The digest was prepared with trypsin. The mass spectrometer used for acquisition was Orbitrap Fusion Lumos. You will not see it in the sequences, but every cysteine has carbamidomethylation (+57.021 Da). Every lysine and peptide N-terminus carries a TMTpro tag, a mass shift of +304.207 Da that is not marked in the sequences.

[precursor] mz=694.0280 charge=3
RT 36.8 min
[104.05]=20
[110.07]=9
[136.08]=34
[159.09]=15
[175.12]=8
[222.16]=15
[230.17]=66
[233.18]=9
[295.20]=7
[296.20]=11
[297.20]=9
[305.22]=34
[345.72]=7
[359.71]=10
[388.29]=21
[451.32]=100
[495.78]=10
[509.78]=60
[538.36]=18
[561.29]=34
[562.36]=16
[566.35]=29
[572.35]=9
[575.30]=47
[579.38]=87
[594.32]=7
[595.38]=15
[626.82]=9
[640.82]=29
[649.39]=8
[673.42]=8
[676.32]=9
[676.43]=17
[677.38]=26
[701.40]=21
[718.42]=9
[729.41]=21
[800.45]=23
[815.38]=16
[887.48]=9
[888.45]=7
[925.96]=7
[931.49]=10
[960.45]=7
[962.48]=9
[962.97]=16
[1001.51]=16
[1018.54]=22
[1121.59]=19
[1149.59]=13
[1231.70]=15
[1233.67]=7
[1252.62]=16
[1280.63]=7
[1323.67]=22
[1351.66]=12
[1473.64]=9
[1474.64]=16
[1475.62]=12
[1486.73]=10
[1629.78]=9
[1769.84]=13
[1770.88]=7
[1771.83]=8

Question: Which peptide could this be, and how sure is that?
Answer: RQEWNMMAYDK (very strong)

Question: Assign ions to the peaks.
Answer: 451.32 -> y1, 509.78 -> b5++, 575.30 -> b6++, 305.22 -> whole tag, 136.08 -> imm Y, 640.82 -> b7++, 566.35 -> y2, 800.45 -> y4, 1018.54 -> b5, 1323.67 -> a8, 701.40 -> b3-NH3, 729.41 -> y3, 104.05 -> imm M, 1121.59 -> a6, 1001.51 -> b5-NH3, 1252.62 -> a7, 815.38 -> b10++, 159.09 -> imm W, 1149.59 -> b6, 1351.66 -> b8, 931.49 -> y5, 359.71 -> b3++, 718.42 -> b3, 887.48 -> b4-NH3, 572.35 -> b2-NH3, 1280.63 -> b7

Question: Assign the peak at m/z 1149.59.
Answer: m/z 1149.59, ion b6, the first 6 residues (RQEWNM), charge 1+.

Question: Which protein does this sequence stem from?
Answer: Actin-binding protein WASF3 (Wasf3, Q8VHI6), residues 202 to 212.

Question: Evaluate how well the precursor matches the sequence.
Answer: From the calculated m/z, 694.0248, an error of +4.6 ppm follows.

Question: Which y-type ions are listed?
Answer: y1, y2, y3, y4 and y5.